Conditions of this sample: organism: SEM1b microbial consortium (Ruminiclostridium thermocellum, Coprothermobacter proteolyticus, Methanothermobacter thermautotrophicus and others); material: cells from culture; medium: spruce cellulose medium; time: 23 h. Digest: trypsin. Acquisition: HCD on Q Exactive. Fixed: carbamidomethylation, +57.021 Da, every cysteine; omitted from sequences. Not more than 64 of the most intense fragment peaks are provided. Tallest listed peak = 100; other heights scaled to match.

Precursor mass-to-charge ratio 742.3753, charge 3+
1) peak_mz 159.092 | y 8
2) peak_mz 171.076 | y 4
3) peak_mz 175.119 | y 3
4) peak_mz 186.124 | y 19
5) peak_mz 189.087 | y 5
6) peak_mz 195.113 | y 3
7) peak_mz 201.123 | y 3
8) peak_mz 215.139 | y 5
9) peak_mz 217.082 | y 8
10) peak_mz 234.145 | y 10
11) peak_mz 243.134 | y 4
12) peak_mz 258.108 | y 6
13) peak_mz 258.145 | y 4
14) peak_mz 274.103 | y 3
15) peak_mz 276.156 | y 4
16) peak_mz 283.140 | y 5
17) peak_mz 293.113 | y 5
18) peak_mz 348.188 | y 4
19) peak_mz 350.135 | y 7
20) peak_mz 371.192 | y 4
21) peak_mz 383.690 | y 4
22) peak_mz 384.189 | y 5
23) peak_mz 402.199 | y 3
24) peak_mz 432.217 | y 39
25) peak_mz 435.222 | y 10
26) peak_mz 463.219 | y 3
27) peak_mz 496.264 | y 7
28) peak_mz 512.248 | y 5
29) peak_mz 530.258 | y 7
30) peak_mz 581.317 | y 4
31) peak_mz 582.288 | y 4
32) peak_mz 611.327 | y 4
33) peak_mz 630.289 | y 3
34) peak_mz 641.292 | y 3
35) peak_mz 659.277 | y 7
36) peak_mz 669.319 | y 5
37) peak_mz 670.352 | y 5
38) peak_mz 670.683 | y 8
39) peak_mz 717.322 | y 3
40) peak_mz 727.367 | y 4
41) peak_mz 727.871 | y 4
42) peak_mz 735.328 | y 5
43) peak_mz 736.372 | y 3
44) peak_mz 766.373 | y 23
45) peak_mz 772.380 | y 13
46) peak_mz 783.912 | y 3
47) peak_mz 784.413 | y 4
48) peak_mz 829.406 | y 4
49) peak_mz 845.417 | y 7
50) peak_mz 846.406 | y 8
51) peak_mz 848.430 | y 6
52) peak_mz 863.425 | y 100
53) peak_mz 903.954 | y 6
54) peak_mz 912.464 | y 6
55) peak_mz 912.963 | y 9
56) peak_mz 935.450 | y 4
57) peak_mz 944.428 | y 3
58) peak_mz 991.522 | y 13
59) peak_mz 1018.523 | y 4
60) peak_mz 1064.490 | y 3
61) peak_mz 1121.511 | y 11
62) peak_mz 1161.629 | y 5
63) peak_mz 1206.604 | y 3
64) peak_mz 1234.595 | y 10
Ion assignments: 186.124 (internal GK); 189.087 (a2+); 195.113 (internal PP); 215.139 (internal EI-CO); 217.082 (b2+); 234.145 (y2+); 243.134 (internal EI); 258.108 (internal QE); 274.103 (b3+); 293.113 (internal YE); 348.188 (y3+); 350.135 (internal YEG); 371.192 (internal QEI); 383.690 (y7++); 384.189 (b4-H2O+); 402.199 (b4+); 432.217 (y8++); 435.222 (y4+); 463.219 (internal IYEG); 496.264 (y9++); 512.248 (b5-H2O+); 530.258 (b5+); 581.317 (y11++); 582.288 (y5+); 630.289 (internal PPSFSN); 641.292 (b6-H2O+); 669.319 (y6+); 670.352 (y18+++); 670.683 (y18+++ isotope); 727.367 (y13++); 727.871 (y13++ isotope); 736.372 (p-H2O+++); 766.373 (y7+); 772.380 (b7+); 783.912 (y14++); 784.413 (y14++ isotope); 845.417 (y8-H2O+); 846.406 (y8-NH3+); 848.430 (y15++); 863.425 (y8+); 903.954 (y16-NH3++); 912.464 (y16++); 912.963 (y16++ isotope); 935.450 (b8+); 991.522 (y9+); 1064.490 (b9+); 1121.511 (b10+); 1161.629 (y11+); 1206.604 (a11+); 1234.595 (b11+)
First choice: TDGKQEIYEGIKPPSFSNSK (99%)
Modifications: none
Formula: C98H153N25O34
Calculated mass: 2224.1012 Da
Explained intensity: 88%
Backbone bonds with an ion: 17 of 19
Organism: Acetivibrio thermocellus
Observed mass: 2224.104 Da
Order taken from the database: T1-D2, S19-K20